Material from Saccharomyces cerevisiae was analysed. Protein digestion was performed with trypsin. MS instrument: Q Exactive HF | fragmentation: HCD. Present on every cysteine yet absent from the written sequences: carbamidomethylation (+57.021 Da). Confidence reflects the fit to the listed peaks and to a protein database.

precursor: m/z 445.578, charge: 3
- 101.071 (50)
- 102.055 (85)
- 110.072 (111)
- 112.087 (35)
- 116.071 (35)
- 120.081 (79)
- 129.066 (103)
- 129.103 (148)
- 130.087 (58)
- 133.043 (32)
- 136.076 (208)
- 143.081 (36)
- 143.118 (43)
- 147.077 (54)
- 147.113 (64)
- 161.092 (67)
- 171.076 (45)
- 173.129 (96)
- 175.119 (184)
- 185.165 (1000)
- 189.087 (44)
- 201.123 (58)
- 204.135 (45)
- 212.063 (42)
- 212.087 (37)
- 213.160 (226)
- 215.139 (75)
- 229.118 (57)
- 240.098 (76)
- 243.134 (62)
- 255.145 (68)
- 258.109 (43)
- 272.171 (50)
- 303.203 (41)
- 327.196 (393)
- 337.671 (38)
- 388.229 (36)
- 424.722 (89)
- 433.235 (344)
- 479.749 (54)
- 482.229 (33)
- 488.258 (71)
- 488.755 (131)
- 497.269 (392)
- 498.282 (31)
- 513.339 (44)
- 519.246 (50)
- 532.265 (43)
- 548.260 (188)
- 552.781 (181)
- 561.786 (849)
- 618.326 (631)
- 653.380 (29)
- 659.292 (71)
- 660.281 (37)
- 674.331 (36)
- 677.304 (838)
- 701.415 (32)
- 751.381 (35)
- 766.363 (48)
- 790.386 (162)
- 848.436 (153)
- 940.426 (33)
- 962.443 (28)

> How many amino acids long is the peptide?
11 residues in total.

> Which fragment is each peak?
101.071 [immonium Q] | 102.055 [immonium E] | 112.087 [immonium R-NH3] | 175.119 [y(1)] | 185.165 [a(2)] | 213.160 [b(2)] | 215.139 [LE-CO internal] | 240.098 [EQ-H2O internal] | 243.134 [LE internal] | 255.145 [y(2)-NH3] | 258.109 [EQ internal] | 272.171 [y(2)] | 327.196 [y(5)^2] | 424.722 [y(7)-NH3^2] | 433.235 [y(7)^2] | 488.258 [y(8)-H2O^2] | 488.755 [y(8)-NH3^2] | 497.269 [y(8)^2] | 552.781 [y(9)-H2O^2] | 561.786 [y(9)^2] | 618.326 [y(10)^2] | 653.380 [y(5)] | 751.381 [y(6)-NH3] | 848.436 [y(7)-NH3]

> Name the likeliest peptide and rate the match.
VLEQPDRPQPR
ID confidence: 0.99

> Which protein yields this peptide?
Aspartate-semialdehyde dehydrogenase (HOM2, P13663), residues 301 to 311.